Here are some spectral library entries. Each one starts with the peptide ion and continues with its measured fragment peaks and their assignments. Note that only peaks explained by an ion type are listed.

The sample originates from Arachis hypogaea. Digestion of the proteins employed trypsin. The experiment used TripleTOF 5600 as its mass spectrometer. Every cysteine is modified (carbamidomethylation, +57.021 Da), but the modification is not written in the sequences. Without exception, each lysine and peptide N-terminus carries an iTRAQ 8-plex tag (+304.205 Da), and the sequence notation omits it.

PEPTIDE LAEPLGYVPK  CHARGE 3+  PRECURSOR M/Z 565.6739
136.077 ... 71 immonium Y
268.168 ... 11 internal PLG
418.300 ... 36 b1
451.325 ... 35 y1
489.324 ... 32 b2
548.365 ... 100 y2
618.379 ... 51 b3
715.433 ... 9 b4
828.523 ... 10 b5
885.540 ... 39 b6
1048.609 ... 28 b7
Est. probability: 99%